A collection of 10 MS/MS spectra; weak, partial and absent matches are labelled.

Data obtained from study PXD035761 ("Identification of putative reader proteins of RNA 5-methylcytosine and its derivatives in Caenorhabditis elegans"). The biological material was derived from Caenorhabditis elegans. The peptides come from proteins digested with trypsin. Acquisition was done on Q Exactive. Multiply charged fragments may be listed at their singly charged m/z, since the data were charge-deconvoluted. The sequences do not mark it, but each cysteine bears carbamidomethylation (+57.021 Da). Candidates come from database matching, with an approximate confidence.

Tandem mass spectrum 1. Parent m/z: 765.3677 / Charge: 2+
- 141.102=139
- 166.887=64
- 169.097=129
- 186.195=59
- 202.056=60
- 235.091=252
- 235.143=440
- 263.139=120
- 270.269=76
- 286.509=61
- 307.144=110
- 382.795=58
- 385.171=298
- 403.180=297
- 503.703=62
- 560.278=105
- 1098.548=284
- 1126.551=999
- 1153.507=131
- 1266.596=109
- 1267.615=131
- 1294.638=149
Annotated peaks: no assignments
Rank 1: unassigned

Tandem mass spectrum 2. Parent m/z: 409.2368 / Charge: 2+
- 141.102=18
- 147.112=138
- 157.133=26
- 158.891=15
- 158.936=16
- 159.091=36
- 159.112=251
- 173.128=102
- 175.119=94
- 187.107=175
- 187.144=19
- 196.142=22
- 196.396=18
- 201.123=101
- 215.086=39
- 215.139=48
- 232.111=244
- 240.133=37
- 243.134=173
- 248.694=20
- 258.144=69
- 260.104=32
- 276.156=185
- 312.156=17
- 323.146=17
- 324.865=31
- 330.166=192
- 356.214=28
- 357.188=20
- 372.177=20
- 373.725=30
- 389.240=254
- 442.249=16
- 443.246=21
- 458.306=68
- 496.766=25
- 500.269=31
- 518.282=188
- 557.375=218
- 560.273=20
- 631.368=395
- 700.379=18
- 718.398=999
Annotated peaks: 147.112 [y1 +K]; 276.156 [y2 +E]; 389.240 [y3 +L]; 518.282 [y4 +E]; 631.368 [y5 +I]; 718.398 [y6 +S]; 187.107 [b2 +VS]; 258.144 [y2-18]; 500.269 [y4-18]; 159.112 [a2]; 173.128 [int SI-28]; 201.123 [int SI]; 215.139 [int IE-28]; 243.134 [int IE]; 312.156 [int SIE-18]; 330.166 [int SIE]; 372.177 [int ELE]
Rank 1: VSIELEK
Conf.: 98%

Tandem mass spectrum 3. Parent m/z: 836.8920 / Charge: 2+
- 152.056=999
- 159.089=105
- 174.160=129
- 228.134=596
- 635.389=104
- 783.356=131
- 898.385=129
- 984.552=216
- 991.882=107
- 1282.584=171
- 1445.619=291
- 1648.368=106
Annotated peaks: 783.356 [y6]; 898.385 [y7 +D]; 1282.584 [y11]; 1445.619 [y12 +Y]; 228.134 [b2 +VQ]
Rank 1: VQYGDVLDYNEETK
Conf.: 85%

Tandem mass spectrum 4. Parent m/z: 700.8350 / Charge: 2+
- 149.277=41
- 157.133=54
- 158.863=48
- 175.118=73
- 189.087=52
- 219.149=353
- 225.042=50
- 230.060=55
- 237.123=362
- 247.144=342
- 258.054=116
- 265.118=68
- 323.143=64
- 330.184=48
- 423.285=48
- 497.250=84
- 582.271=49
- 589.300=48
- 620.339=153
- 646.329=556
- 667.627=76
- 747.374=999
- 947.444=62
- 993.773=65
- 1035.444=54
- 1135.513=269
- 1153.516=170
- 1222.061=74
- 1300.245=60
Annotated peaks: 175.118 [y1 +R]; 646.329 [y7]; 247.144 [b2 +FV]; 330.184 [b3-18]; 219.149 [a2]
Rank 1: FVTEFMQAAGGSR
Conf.: 60%

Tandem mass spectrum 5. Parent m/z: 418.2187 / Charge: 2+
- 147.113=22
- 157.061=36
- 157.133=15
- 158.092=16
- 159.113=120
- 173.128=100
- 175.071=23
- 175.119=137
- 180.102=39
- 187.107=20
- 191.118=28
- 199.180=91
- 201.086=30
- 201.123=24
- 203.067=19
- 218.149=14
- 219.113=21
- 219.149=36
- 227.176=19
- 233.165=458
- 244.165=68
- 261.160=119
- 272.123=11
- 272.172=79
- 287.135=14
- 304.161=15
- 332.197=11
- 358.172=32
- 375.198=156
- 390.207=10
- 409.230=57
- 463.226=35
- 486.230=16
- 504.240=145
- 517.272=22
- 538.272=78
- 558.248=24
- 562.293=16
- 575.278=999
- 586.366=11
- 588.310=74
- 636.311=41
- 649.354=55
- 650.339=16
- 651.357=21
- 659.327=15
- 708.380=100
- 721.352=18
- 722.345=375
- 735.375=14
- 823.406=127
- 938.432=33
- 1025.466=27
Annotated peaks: 175.119 [y1 +R]; 304.161 [y2 +E]; 375.198 [y3 +A]; 504.240 [y4 +E]; 575.278 [y5 +A]; 722.345 [y6 +F]; 261.160 [b2 +LF]; 332.197 [b3 +A]; 158.092 [y1-17]; 287.135 [y2-17]; 358.172 [y3-17]; 486.230 [y4-18]; 558.248 [y5-17]; 233.165 [a2]; 191.118 [int FA-28]; 201.086 [int AE]; 219.113 [int FA]; 272.123 [int AEA]
Rank 1: LFAEAER
Conf.: 98%

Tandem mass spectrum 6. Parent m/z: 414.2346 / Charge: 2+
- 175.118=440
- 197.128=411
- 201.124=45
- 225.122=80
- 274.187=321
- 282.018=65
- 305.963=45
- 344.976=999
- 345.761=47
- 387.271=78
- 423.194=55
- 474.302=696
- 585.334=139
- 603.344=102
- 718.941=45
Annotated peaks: 175.118 [y1 +R]; 274.187 [y2 +V]; 387.271 [y3 +L]; 474.302 [y4 +S]; 603.344 [y5 +E]; 225.122 [b2 +(-17.03)-QL]; 585.334 [y5-18]; 197.128 [a2]; 201.124 [int SL]
Rank 1: (-17.03)-QLESLVR
Conf.: 98%

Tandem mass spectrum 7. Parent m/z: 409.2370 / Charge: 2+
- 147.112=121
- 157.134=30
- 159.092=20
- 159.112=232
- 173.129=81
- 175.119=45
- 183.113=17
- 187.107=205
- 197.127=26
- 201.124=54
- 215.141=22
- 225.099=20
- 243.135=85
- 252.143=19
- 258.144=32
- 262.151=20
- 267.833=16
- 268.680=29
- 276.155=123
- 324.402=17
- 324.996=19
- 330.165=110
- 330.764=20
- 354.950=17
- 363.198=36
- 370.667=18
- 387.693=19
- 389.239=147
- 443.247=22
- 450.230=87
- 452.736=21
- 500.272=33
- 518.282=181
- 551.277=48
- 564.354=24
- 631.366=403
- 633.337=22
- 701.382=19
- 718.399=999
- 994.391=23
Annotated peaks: 147.112 [y1 +K]; 276.155 [y2 +E]; 389.239 [y3 +L]; 518.282 [y4 +E]; 631.366 [y5 +I]; 718.399 [y6 +S]; 187.107 [b2 +VS]; 258.144 [y2-18]; 500.272 [y4-18]; 159.112 [a2]; 173.129 [int SI-28]; 183.113 [int SI-18]; 201.124 [int SI]; 215.141 [int IE-28]; 243.135 [int IE]; 330.165 [int SIE]; 443.247 [int SIEL]
Rank 1: VSIELEK
Conf.: 98%

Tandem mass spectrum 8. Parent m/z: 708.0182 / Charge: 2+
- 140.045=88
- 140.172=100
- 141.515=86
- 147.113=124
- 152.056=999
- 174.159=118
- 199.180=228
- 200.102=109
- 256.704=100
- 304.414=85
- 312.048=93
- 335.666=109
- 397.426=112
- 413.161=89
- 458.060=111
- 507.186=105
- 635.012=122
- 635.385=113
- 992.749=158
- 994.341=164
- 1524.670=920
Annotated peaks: no assignments
Rank 1: no peptide assigned

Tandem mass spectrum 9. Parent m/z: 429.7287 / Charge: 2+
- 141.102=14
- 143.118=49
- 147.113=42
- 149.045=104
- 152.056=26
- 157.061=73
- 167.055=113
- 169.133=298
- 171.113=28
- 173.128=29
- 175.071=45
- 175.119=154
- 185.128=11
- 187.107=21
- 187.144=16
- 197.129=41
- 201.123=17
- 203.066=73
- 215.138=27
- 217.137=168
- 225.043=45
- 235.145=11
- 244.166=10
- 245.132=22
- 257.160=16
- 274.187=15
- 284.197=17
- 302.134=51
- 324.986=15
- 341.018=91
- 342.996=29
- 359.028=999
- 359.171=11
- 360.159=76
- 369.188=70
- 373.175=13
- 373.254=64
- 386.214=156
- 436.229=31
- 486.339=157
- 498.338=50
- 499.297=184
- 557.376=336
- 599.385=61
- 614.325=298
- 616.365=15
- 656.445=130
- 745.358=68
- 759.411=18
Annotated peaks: 175.119 [y1 +R]; 386.214 [y3 +PN]; 499.297 [y4 +I]; 614.325 [y5 +D]; 245.132 [b2 +LM]; 360.159 [b3 +D]; 369.188 [y3-17]; 217.137 [a2]
Rank 1: LMDIPNR
Conf.: 85%

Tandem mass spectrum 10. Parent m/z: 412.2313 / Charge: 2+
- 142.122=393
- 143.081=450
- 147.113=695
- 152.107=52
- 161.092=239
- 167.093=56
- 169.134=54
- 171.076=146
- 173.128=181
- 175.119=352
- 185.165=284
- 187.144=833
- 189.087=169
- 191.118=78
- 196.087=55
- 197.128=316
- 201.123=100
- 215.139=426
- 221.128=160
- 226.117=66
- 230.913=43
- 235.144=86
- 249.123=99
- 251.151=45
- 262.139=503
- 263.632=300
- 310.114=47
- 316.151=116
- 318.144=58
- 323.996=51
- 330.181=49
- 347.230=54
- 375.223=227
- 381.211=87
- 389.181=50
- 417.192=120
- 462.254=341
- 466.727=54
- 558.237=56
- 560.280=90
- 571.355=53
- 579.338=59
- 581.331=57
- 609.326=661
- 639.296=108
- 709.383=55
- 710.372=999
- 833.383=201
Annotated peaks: 147.113 [y1 +K]; 262.139 [y2 +D]; 375.223 [y3 +L]; 462.254 [y4 +S]; 609.326 [y5 +F]; 710.372 [y6 +T]; 215.139 [b2 +IT]; 197.128 [b2-18]; 187.144 [a2]; 173.128 [int SL-28]; 201.123 [int SL]; 221.128 [int TF-28]; 249.123 [int TF]; 316.151 [int SLD]
Rank 1: ITFSLDK
Conf.: 98%